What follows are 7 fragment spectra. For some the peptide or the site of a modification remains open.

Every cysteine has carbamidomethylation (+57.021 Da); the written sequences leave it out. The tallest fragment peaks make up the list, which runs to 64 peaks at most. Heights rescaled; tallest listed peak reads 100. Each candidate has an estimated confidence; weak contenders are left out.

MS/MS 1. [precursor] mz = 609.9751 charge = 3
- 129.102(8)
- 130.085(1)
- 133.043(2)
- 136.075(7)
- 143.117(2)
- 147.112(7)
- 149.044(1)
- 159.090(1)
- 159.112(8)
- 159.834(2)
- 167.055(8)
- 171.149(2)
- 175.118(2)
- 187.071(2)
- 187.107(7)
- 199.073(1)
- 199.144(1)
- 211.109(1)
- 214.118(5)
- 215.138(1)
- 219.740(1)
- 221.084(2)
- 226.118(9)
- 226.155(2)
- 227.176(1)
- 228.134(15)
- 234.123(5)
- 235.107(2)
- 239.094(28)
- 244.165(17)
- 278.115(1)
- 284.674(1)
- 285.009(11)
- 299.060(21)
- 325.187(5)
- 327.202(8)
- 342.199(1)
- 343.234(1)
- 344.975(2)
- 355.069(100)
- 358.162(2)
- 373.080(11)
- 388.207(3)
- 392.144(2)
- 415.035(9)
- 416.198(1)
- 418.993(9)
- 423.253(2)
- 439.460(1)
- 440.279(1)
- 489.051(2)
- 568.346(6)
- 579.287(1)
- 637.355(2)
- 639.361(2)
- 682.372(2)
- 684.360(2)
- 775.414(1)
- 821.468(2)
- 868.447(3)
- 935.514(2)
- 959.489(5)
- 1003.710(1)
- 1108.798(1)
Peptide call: INVLEDFEGENPQVPK
Confidence in the match: 0.99
Calculated mass: 1826.9050 Da
Protein: Ephrin-A3 (EFNA3, P52797)
Measured neutral mass: 1826.903 Da
Annotated peaks:
- 129.102(8) "y1-H2O"
- 130.085(1) "y1-NH3"
- 133.043(2) "?"
- 136.075(7) "?"
- 143.117(2) "?"
- 147.112(7) "y1"
- 149.044(1) "?"
- 159.090(1) "?"
- 159.112(8) "?"
- 159.834(2) "?"
- 167.055(8) "?"
- 171.149(2) "?"
- 175.118(2) "?"
- 187.071(2) "?"
- 187.107(7) "?"
- 199.073(1) "?"
- 199.144(1) "?"
- 211.109(1) "b2-NH3"
- 214.118(5) "?"
- 215.138(1) "?"
- 219.740(1) "?"
- 221.084(2) "?"
- 226.118(9) "?"
- 226.155(2) "y2-H2O"
- 227.176(1) "?"
- 228.134(15) "b2"
- 234.123(5) "?"
- 235.107(2) "?"
- 239.094(28) "?"
- 244.165(17) "y2"
- 278.115(1) "?"
- 284.674(1) "y5^2"
- 285.009(11) "?"
- 299.060(21) "?"
- 325.187(5) "?"
- 327.202(8) "b3"
- 342.199(1) "?"
- 343.234(1) "y3"
- 344.975(2) "?"
- 355.069(100) "?"
- 358.162(2) "?"
- 373.080(11) "?"
- 388.207(3) "?"
- 392.144(2) "?"
- 415.035(9) "?"
- 416.198(1) "?"
- 418.993(9) "?"
- 423.253(2) "b4-NH3"
- 439.460(1) "?"
- 440.279(1) "b4"
- 489.051(2) "?"
- 568.346(6) "y5"
- 579.287(1) "?"
- 637.355(2) "?"
- 639.361(2) "?"
- 682.372(2) "?"
- 684.360(2) "b6"
- 775.414(1) "?"
- 821.468(2) "?"
- 868.447(3) "y8"
- 935.514(2) "?"
- 959.489(5) "?"
- 1003.710(1) "?"
- 1108.798(1) "?"

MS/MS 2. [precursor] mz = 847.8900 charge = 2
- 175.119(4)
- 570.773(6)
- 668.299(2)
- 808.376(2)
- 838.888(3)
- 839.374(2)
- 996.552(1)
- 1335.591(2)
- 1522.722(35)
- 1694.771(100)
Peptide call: GDGIPDRFSGSSSGAER
Confidence in the match: 0.60
Measured neutral mass: 1693.765 Da
Annotated peaks:
- 175.119(4) "y1"
- 570.773(6) "y11^2"
- 668.299(2) "y13-NH3^2"
- 808.376(2) "?"
- 838.888(3) "precursor-H2O^2"
- 839.374(2) "precursor-NH3^2"
- 996.552(1) "?"
- 1335.591(2) "y13-NH3"
- 1522.722(35) "y15"
- 1694.771(100) "precursor"

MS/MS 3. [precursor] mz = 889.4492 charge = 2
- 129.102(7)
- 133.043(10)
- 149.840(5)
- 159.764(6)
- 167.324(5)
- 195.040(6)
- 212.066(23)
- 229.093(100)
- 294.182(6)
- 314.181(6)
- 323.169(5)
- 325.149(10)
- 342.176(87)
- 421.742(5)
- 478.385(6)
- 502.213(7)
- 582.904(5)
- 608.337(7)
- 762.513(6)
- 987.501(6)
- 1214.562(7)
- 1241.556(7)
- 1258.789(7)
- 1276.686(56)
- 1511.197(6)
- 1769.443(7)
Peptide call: NNLCPSGSNIISNLFK
Confidence in the match: 0.90
Calculated mass: 1776.8829 Da
Protein: CD81 antigen (CD81, P60033)
Measured neutral mass: 1776.884 Da
Annotated peaks:
- 129.102(7) "y1-H2O"
- 133.043(10) "Imm-C(cam)"
- 149.840(5) "?"
- 159.764(6) "?"
- 167.324(5) "?"
- 195.040(6) "?"
- 212.066(23) "b2-NH3"
- 229.093(100) "b2"
- 294.182(6) "y2"
- 314.181(6) "a3"
- 323.169(5) "?"
- 325.149(10) "b3-NH3"
- 342.176(87) "b3"
- 421.742(5) "?"
- 478.385(6) "?"
- 502.213(7) "b4"
- 582.904(5) "?"
- 608.337(7) "y5"
- 762.513(6) "?"
- 987.501(6) "?"
- 1214.562(7) "?"
- 1241.556(7) "?"
- 1258.789(7) "?"
- 1276.686(56) "y12"
- 1511.197(6) "?"
- 1769.443(7) "?"

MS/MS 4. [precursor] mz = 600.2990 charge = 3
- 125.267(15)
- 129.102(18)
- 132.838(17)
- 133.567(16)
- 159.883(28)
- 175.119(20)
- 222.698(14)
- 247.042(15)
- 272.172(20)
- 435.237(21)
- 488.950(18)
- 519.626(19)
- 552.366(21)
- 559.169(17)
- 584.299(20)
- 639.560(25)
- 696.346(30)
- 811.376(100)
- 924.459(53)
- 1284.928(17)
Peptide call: KGVYM(ox)TDITPQGVAM(ox)R
Confidence in the match: 0.90
Calculated mass: 1797.8753 Da
Measured neutral mass: 1797.875 Da
Annotated peaks:
- 125.267(15) "?"
- 129.102(18) "?"
- 132.838(17) "?"
- 133.567(16) "?"
- 159.883(28) "?"
- 175.119(20) "y1"
- 222.698(14) "?"
- 247.042(15) "?"
- 272.172(20) "?"
- 435.237(21) "?"
- 488.950(18) "?"
- 519.626(19) "?"
- 552.366(21) "?"
- 559.169(17) "?"
- 584.299(20) "?"
- 639.560(25) "?"
- 696.346(30) "b6"
- 811.376(100) "b7"
- 924.459(53) "b8"
- 1284.928(17) "?"

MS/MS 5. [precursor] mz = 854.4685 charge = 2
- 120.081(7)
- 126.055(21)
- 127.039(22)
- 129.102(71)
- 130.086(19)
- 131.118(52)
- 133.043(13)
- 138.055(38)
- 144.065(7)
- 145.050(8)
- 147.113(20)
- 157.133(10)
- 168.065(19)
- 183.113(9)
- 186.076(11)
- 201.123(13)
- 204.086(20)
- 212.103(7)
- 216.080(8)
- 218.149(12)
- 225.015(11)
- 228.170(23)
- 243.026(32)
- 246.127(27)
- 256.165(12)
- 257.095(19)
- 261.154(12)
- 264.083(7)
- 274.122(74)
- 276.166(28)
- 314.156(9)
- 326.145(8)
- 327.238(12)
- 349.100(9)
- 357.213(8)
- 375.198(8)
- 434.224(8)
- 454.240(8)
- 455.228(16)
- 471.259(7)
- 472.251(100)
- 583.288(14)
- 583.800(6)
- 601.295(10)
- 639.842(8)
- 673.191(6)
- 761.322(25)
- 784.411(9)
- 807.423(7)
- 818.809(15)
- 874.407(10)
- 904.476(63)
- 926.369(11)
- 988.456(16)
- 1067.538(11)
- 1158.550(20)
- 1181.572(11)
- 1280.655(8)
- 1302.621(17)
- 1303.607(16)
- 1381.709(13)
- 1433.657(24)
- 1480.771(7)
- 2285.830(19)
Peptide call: VKVTVNYPPYISEAK
Confidence in the match: 0.99
Calculated mass: 1706.9243 Da
Protein: Neurotrimin (NTM, Q9P121)
Measured neutral mass: 1706.922 Da
Annotated peaks:
- 120.081(7) "?"
- 126.055(21) "?"
- 127.039(22) "?"
- 129.102(71) "y1-H2O"
- 130.086(19) "y1-NH3"
- 131.118(52) "?"
- 133.043(13) "?"
- 138.055(38) "?"
- 144.065(7) "?"
- 145.050(8) "?"
- 147.113(20) "y1"
- 157.133(10) "?"
- 168.065(19) "?"
- 183.113(9) "?"
- 186.076(11) "?"
- 201.123(13) "y2-NH3"
- 204.086(20) "?"
- 212.103(7) "?"
- 216.080(8) "?"
- 218.149(12) "y2"
- 225.015(11) "?"
- 228.170(23) "b2"
- 243.026(32) "?"
- 246.127(27) "?"
- 256.165(12) "?"
- 257.095(19) "?"
- 261.154(12) "?"
- 264.083(7) "?"
- 274.122(74) "?"
- 276.166(28) "?"
- 314.156(9) "?"
- 326.145(8) "?"
- 327.238(12) "b3"
- 349.100(9) "?"
- 357.213(8) "?"
- 375.198(8) "?"
- 434.224(8) "y4"
- 454.240(8) "?"
- 455.228(16) "?"
- 471.259(7) "?"
- 472.251(100) "?"
- 583.288(14) "?"
- 583.800(6) "?"
- 601.295(10) "?"
- 639.842(8) "?"
- 673.191(6) "?"
- 761.322(25) "?"
- 784.411(9) "?"
- 807.423(7) "y7"
- 818.809(15) "?"
- 874.407(10) "?"
- 904.476(63) "y8"
- 926.369(11) "?"
- 988.456(16) "?"
- 1067.538(11) "y9"
- 1158.550(20) "?"
- 1181.572(11) "y10"
- 1280.655(8) "y11"
- 1302.621(17) "?"
- 1303.607(16) "?"
- 1381.709(13) "y12"
- 1433.657(24) "?"
- 1480.771(7) "y13"
- 2285.830(19) "?"

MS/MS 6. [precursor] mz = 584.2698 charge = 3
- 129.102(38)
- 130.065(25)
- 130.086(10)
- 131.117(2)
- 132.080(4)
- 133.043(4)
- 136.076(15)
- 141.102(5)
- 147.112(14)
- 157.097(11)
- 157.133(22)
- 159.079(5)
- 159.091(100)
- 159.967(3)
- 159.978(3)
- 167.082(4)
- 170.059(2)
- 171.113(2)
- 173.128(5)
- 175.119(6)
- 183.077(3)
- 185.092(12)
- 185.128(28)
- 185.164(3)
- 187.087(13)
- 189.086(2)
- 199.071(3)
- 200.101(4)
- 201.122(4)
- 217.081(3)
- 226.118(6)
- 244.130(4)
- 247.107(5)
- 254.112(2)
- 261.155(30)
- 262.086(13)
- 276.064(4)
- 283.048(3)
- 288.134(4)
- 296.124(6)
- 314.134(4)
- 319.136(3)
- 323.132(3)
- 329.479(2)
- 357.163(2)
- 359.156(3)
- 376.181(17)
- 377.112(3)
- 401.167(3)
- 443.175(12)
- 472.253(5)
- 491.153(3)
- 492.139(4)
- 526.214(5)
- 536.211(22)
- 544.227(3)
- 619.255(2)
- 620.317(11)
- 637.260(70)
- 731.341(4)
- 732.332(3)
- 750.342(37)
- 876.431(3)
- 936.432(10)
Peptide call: LASPSEETWITCDNK
Confidence in the match: 0.99
Calculated mass: 1749.7880 Da
Protein: Scavenger receptor cysteine-rich type 1 protein M130 (CD163, Q86VB7)
Measured neutral mass: 1749.788 Da
Annotated peaks:
- 129.102(38) "y1-H2O"
- 130.065(25) "?"
- 130.086(10) "y1-NH3"
- 131.117(2) "?"
- 132.080(4) "?"
- 133.043(4) "Imm-C(cam)"
- 136.076(15) "?"
- 141.102(5) "?"
- 147.112(14) "y1"
- 157.097(11) "int. SP-CO"
- 157.133(22) "a2"
- 159.079(5) "?"
- 159.091(100) "Imm-W"
- 159.967(3) "?"
- 159.978(3) "?"
- 167.082(4) "int. SP-H2O"
- 170.059(2) "?"
- 171.113(2) "?"
- 173.128(5) "?"
- 175.119(6) "?"
- 183.077(3) "?"
- 185.092(12) "int. SP"
- 185.128(28) "b2"
- 185.164(3) "?"
- 187.087(13) "?"
- 189.086(2) "int. SE-CO"
- 199.071(3) "int. SE-H2O"
- 200.101(4) "?"
- 201.122(4) "?"
- 217.081(3) "int. SE"
- 226.118(6) "?"
- 244.130(4) "y2-NH3"
- 247.107(5) "?"
- 254.112(2) "?"
- 261.155(30) "y2"
- 262.086(13) "int. TC"
- 276.064(4) "int. CD"
- 283.048(3) "?"
- 288.134(4) "int. TW"
- 296.124(6) "int. PSE-H2O"
- 314.134(4) "int. PSE"
- 319.136(3) "y5^2"
- 323.132(3) "?"
- 329.479(2) "?"
- 357.163(2) "?"
- 359.156(3) "y3-NH3"
- 376.181(17) "y3"
- 377.112(3) "int. TCD"
- 401.167(3) "int. SPSE"
- 443.175(12) "int. PSEE"
- 472.253(5) "?"
- 491.153(3) "int. TCDN"
- 492.139(4) "?"
- 526.214(5) "?"
- 536.211(22) "y4"
- 544.227(3) "int. PSEET"
- 619.255(2) "?"
- 620.317(11) "?"
- 637.260(70) "y5"
- 731.341(4) "?"
- 732.332(3) "y6-H2O"
- 750.342(37) "y6"
- 876.431(3) "?"
- 936.432(10) "?"

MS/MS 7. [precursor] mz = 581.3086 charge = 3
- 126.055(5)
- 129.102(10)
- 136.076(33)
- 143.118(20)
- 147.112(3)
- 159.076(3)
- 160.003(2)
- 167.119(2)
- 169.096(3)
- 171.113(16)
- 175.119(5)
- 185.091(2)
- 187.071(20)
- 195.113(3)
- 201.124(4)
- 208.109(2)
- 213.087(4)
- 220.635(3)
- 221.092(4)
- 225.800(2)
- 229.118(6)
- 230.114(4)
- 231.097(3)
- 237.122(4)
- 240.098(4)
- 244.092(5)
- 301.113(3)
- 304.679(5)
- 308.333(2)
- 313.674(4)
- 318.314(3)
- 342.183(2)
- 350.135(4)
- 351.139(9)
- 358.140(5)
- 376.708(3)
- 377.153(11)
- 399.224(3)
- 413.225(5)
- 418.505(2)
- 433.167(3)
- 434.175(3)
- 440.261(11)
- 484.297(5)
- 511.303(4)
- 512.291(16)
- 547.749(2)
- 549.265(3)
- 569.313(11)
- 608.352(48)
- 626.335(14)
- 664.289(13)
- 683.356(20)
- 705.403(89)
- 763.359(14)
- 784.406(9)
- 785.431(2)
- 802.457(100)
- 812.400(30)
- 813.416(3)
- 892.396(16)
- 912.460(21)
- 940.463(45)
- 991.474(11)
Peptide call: RGGAAVGGGEQPPPAPAPR
Confidence in the match: 0.99
Calculated mass: 1740.9020 Da
Protein: Xylosyltransferase 1 (XYLT1, Q86Y38)
Measured neutral mass: 1740.904 Da
Annotated peaks:
- 126.055(5) "?"
- 129.102(10) "?"
- 136.076(33) "?"
- 143.118(20) "int. AV-CO"
- 147.112(3) "?"
- 159.076(3) "int. GE-CO"
- 160.003(2) "?"
- 167.119(2) "int. PP-CO"
- 169.096(3) "int. PA"
- 171.113(16) "int. AV"
- 175.119(5) "y1"
- 185.091(2) "?"
- 187.071(20) "int. GE"
- 195.113(3) "int. PP"
- 201.124(4) "?"
- 208.109(2) "?"
- 213.087(4) "?"
- 220.635(3) "y4^2"
- 221.092(4) "?"
- 225.800(2) "?"
- 229.118(6) "?"
- 230.114(4) "?"
- 231.097(3) "?"
- 237.122(4) "?"
- 240.098(4) "?"
- 244.092(5) "int. GGE"
- 301.113(3) "int. GGGE"
- 304.679(5) "y6^2"
- 308.333(2) "?"
- 313.674(4) "b8^2"
- 318.314(3) "?"
- 342.183(2) "b4"
- 350.135(4) "?"
- 351.139(9) "?"
- 358.140(5) "?"
- 376.708(3) "?"
- 377.153(11) "?"
- 399.224(3) "?"
- 413.225(5) "b5"
- 418.505(2) "?"
- 433.167(3) "?"
- 434.175(3) "?"
- 440.261(11) "y4"
- 484.297(5) "a6"
- 511.303(4) "y5"
- 512.291(16) "b6"
- 547.749(2) "?"
- 549.265(3) "?"
- 569.313(11) "b7"
- 608.352(48) "y6"
- 626.335(14) "b8"
- 664.289(13) "?"
- 683.356(20) "b9"
- 705.403(89) "y7"
- 763.359(14) "?"
- 784.406(9) "b18^2"
- 785.431(2) "y8-NH3"
- 802.457(100) "y8"
- 812.400(30) "b10"
- 813.416(3) "?"
- 892.396(16) "?"
- 912.460(21) "a11"
- 940.463(45) "b11"
- 991.474(11) "?"

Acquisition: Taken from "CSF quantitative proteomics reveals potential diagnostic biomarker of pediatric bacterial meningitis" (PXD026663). The sample was obtained from Homo sapiens. Digestion protease: trypsin. Mass spectrometer used: Q Exactive. Fragment peaks have been charge-reduced to 1+ wherever their charge could be determined.